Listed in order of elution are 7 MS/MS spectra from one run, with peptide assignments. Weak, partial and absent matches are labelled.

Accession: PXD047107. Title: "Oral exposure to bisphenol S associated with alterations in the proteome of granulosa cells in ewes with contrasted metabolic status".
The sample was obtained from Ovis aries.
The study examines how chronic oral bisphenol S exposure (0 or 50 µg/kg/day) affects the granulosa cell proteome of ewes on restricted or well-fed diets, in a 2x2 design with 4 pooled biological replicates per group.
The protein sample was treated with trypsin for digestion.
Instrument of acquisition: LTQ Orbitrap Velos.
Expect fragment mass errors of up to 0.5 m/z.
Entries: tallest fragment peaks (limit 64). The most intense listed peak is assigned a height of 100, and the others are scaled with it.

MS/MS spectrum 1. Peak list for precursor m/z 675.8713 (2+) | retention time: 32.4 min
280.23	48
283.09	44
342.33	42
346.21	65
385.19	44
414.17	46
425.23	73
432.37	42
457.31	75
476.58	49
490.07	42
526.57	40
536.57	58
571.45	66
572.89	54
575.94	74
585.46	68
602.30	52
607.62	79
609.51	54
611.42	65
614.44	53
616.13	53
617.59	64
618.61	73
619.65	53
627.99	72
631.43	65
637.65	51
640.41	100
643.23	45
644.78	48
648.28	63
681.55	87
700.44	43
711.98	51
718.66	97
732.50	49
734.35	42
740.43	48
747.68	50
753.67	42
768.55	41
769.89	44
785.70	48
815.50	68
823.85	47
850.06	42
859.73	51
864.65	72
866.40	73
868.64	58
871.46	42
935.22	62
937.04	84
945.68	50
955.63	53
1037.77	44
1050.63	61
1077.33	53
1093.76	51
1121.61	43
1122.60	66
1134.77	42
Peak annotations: no ion series assigned
Best hit: not identified

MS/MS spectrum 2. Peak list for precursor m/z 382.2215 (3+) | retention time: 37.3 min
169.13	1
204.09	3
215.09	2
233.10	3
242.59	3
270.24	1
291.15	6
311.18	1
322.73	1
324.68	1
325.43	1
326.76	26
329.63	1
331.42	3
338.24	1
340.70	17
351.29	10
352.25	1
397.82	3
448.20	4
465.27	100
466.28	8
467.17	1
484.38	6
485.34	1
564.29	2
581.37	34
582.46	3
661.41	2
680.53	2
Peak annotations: y2+ +RR = 331.42, y4+ +HL = 581.37, y4++ = 291.15, y5++ +V = 340.70, b5+ = 465.27, b5++ = 233.10, b6+ +V = 564.29, b7++ +H = 351.29, b5-NH3+ = 448.20, y4+ isotope = 582.46
Best hit: RGGHGVHLRR (confidence 80%)

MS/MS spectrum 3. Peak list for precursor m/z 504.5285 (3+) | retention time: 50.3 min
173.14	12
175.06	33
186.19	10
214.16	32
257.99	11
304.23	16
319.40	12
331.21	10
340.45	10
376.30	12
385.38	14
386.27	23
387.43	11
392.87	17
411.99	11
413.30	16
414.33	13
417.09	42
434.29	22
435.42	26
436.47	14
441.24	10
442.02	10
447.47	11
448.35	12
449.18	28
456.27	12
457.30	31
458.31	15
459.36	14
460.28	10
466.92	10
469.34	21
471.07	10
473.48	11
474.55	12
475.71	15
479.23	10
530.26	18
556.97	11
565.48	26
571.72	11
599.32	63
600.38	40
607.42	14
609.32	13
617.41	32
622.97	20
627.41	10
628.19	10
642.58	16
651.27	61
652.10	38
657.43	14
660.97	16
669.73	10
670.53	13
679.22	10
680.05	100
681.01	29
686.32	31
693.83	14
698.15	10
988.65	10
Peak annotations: no ion series assigned
Best hit: unknown

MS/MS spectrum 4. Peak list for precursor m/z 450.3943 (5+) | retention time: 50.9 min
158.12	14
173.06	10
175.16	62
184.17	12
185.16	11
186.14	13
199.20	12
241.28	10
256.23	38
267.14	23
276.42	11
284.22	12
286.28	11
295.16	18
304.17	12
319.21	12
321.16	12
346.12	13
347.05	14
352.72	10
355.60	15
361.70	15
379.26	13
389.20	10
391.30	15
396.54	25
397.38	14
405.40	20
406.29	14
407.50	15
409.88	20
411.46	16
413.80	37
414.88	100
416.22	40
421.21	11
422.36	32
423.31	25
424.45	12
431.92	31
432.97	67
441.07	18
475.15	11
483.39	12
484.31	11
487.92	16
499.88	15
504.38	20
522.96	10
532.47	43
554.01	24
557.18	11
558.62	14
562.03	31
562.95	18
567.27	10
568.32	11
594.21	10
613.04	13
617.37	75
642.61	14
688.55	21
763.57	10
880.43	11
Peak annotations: no ion series assigned
Best hit: not identified

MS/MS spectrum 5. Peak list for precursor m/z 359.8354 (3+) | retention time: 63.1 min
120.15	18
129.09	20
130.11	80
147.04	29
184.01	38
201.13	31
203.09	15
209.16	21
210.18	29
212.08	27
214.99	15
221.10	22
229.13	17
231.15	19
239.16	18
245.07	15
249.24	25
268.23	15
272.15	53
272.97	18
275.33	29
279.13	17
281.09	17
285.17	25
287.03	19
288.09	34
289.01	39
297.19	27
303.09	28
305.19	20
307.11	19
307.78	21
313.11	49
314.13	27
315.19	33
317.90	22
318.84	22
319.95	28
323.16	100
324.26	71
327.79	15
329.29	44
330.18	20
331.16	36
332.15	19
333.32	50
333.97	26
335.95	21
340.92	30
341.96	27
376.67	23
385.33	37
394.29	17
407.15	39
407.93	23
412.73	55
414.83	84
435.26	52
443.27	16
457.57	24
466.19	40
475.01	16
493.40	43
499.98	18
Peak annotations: no ion series assigned
Best hit: none found

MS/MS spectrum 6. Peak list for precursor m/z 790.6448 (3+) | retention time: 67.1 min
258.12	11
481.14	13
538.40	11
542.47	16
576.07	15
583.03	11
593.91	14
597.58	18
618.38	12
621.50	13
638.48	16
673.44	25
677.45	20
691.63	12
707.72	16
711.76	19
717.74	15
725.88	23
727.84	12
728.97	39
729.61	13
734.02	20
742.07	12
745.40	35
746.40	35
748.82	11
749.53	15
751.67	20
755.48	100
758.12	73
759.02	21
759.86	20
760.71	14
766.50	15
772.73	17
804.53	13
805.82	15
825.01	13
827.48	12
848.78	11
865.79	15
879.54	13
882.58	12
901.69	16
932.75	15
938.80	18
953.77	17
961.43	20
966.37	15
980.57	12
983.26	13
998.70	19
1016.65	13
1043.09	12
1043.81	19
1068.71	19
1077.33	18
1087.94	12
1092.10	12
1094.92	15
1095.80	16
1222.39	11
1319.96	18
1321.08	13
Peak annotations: no ion series assigned
Best hit: unidentified

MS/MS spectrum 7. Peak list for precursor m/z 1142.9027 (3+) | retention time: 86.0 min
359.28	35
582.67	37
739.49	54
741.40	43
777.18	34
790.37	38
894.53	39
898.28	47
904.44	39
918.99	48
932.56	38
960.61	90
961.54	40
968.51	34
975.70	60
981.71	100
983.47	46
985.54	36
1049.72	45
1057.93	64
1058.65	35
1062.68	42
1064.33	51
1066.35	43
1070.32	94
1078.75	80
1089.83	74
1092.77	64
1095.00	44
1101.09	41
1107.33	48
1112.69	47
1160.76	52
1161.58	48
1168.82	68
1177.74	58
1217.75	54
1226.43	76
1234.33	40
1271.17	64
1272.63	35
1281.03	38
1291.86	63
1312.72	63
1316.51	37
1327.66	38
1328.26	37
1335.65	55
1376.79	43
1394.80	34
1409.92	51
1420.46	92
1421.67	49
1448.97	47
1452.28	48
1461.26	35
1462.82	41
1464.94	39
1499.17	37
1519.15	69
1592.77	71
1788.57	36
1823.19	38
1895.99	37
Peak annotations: no ion series assigned
Best hit: unidentified